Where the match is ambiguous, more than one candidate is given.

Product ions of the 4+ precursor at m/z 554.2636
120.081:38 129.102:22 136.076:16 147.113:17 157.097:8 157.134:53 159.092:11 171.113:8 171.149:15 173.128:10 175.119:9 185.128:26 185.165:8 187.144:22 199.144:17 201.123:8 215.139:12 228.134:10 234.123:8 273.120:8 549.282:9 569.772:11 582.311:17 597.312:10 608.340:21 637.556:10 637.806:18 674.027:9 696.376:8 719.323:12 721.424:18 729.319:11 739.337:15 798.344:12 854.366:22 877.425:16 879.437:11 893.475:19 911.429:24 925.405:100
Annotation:
y1 +K 147.113
y8 877.425
y10(2+) +NF 569.772
b6 729.319
y1-18 129.102
immonium F 120.081
immonium Y 136.076
Hits:
1. LYHS[+27.9949]EAFTVNFGDTEEAKK (confidence 25%)
2. [+27.9949]-LYHSEAFTVNFGDTEEAKK (confidence 10%)
3. none of these (confidence 65%)
The site of the modification is ambiguous.
Neutral mass: 2213.025 Da

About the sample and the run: The origin of the sample is Homo sapiens. The sample: material: laser-microdissected glomeruli from FFPE kidney allograft biopsy. Cleavage enzyme: trypsin. Data were collected on Orbitrap Fusion Lumos.